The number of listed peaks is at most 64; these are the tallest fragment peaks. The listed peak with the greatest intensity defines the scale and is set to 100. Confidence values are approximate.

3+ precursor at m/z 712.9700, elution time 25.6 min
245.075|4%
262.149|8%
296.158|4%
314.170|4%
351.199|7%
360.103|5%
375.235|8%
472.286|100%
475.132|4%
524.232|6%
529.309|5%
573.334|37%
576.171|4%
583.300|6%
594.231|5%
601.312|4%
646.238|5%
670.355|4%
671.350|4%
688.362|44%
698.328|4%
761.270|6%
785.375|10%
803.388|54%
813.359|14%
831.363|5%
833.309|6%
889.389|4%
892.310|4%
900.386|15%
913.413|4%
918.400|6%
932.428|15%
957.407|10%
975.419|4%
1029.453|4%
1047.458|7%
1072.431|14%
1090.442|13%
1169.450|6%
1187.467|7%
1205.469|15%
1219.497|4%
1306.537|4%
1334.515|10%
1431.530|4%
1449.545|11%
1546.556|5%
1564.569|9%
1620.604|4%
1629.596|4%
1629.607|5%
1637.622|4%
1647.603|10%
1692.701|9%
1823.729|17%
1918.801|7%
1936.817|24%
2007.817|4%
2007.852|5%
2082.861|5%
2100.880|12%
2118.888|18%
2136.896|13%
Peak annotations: 262.149 is y2 | 375.235 is y3 | 472.286 is y4 | 573.334 is y5 | 688.362 is y6 | 803.388 is y7 | 932.428 is y8 | 1047.458 is y9 | 524.232 is y9 2+ | 1219.497 is y11 | 1306.537 is y12 | 1692.701 is y15 | 1823.729 is y16 | 1936.817 is y17 | 2007.852 is y18 | 314.170 is b3 | 601.312 is b5 | 831.363 is b7 | 918.400 is b8 | 975.419 is b9 | 1090.442 is b10 | 1205.469 is b11 | 1334.515 is b12 | 1449.545 is b13 | 1564.569 is b14 | 833.309 is b15 2+ | 670.355 is y6-H2O | 785.375 is y7-H2O | 1029.453 is y9-H2O | 1918.801 is y17-H2O | 296.158 is b3-H2O | 583.300 is b5-H2O | 698.328 is b6-H2O | 813.359 is b7-H2O | 900.386 is b8-H2O | 957.407 is b9-H2O | 1072.431 is b10-H2O | 1187.467 is b11-H2O | 594.231 is b11-H2O 2+ | 1431.530 is b13-H2O | 1546.556 is b14-H2O | 1647.603 is b15-H2O | 2136.896 is precursor | 245.075 is internal DE | 360.103 is internal DDE | 475.132 is internal DDED
Proposed peptide: EALMRDDSGDDEDDTPISR
Estimated confidence: very strong, 99%
Modified residues: none
Molecular formula: C83H133N25O39S
Calculated mass: 2135.8913 Da
Precursor error: -1.5 ppm
Share of listed intensity explained: 85%
Cleavages seen: 16 of 18
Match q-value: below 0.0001
Protein's organism: Caulobacter vibrioides
Precursor neutral mass: 2135.888 Da
Order taken from the database: S18-R19

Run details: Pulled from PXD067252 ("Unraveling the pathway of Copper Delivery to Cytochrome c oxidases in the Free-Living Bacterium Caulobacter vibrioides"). Source species: Caulobacter vibrioides NA1000. The sample: strain: NA1000; material: whole cells. The protein sample was treated with trypsin for digestion. MS/MS acquired on timsTOF Pro.